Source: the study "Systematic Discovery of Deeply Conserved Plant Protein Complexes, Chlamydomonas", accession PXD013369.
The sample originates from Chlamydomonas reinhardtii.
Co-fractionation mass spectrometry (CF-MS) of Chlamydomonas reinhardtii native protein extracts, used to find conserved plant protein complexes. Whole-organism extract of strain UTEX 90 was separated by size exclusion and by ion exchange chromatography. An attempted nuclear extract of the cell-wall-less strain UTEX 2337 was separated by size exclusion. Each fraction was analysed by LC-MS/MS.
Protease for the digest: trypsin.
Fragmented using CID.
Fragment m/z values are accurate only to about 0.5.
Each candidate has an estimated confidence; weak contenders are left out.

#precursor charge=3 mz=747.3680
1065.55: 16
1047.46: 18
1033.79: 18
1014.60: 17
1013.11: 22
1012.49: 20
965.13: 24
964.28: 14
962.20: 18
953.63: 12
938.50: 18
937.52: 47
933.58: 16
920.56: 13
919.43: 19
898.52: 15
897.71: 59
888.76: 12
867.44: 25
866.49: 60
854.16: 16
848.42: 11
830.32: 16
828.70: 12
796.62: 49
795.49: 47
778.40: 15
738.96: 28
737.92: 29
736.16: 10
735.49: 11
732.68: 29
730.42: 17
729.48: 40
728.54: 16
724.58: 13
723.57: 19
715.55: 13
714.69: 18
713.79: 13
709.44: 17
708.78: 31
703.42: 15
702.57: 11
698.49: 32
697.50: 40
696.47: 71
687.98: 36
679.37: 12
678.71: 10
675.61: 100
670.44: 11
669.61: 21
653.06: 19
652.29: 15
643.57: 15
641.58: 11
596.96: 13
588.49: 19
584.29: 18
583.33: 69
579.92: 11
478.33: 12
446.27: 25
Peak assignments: 446.27 [y(4)]; 583.33 [y(5)]; 696.47 [y(6)]; 795.49 [y(7)]; 866.49 [y(8)]; 937.52 [y(9)]; 1065.55 [y(10)]; 732.68 [y(14)(2+)]; 796.62 [y(15)(2+)]; 854.16 [y(16)(2+)]; 897.71 [y(17)(2+)]; 962.20 [y(18)(2+)]; 1012.49 [y(19)(2+)]; 675.61 [y(19)(3+)]; 848.42 [b(8)]; 919.43 [b(9)]; 1047.46 [b(10)]; 687.98 [b(13)(2+)]; 933.58 [b(18)(2+)]; 1033.79 [b(20)(2+)]; 778.40 [y(7)-NH3]; 588.49 [b(11)(2+) or y(11)-H2O(2+)]; 723.57 [b(14)(2+) or y(14)-H2O(2+)]; 584.29 [y(5) iso1]; 697.50 [y(6) iso1]; 867.44 [y(8) iso1]; 938.50 [y(9) iso1]
Candidate: TDTESDKAAQQQAAVLHAAER
How sure: very high
Alternative assignments: -
Elemental formula: C91H150N30O36
Calculated mass: 2239.0829 Da
Organism: Chlamydomonas reinhardtii
Neutral mass: 2239.082 Da